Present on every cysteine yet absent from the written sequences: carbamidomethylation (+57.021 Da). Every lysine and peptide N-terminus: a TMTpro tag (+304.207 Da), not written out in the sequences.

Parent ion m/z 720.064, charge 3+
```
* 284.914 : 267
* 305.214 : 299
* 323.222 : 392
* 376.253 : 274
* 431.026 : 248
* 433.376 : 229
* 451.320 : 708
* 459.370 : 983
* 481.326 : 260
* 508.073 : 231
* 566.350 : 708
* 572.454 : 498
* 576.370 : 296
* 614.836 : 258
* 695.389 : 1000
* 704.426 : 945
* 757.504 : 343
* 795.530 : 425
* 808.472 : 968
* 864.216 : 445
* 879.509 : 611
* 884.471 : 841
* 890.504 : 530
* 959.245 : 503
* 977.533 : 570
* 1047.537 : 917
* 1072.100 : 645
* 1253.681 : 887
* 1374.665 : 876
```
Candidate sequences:
1) ASLQWFNQALEDK [confident, 99%]
PTMs: only the fixed ones | Monoisotopic mass: 2157.1715 Da | Matched intensity: 39% | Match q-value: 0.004 | Order not fixed by the main ion series: S2-L3, F6-Q8
What each peak is:
| m/z | ion |
|---|---|
| 695.389 | y3 |
| 808.472 | y4 |
| 704.426 | b4 |
| 451.320 | y1 |
| 566.350 | y2 |
| 879.509 | y5 |
| 890.504 | b5 |
| 305.214 | intact tag |
| 576.370 | b3 |
| 376.253 | b1 |

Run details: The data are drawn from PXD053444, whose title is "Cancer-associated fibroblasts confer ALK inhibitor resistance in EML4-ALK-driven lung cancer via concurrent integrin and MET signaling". This one is from Homo sapiens. Sample conditions: run type: fraction series; extract: whole proteome (no phospho-enrichment); tmt channels: vehicle (DMSO) or ALK inhibitor (AL1), monoculture or coculture with fibroblasts, 4 replicates each; fraction: 21. The protein sample was treated with trypsin for digestion. Recorded on Q Exactive.